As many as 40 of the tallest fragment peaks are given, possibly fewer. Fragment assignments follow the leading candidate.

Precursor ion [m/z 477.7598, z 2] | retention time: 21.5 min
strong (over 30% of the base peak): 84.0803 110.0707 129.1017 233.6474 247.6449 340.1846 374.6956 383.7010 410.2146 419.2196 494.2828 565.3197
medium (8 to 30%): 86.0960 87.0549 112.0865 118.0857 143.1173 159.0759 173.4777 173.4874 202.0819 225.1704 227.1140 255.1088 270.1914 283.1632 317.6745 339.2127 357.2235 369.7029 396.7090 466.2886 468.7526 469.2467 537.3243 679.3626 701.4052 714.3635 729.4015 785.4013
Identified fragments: 86.0960 imm(L/I), 87.0549 imm(N), 110.0707 imm(H), 112.0865 imm(R-NH3), 118.0857 y1, 159.0759 internal-SA, 202.0819 internal-NS, 247.6449 b4++, 270.1914 b2, 283.1632 b5++, 339.2127 b3-H2O, 340.1846 b6++, 357.2235 b3, 374.6956 b7-H2O++, 383.7010 b7++, 410.2146 b8-H2O++, 419.2196 b8++, 466.2886 a4, 468.7526 p-H2O++, 469.2467 p-NH3++, 494.2828 b4, 537.3243 a5, 565.3197 b5, 679.3626 b6
Best match: RLSHANSAV
Posterior probability: 99%
Runners-up: none in contention
Modified residues: none
Elemental formula: C39H67N15O13
Calculated mass: 953.5043 Da
Mass error: +0.8 ppm
Intensity explained: 74%
Observed mass: 953.505 Da

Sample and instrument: The sample was sourced from Homo sapiens. The sample: run type: fraction series; strain: SK-N-MC expressing HLA-A*02:01; material: cells; health: Ewing sarcoma; treatment: interferon gamma; dose: 100 IU/mL; time: 24 h; extract: HLA class I peptides (bb7.2 immunoprecipitation); fraction: 9. Protease treatment was omitted before the peptides were measured. MS instrument: Orbitrap Fusion | fragmentation: HCD.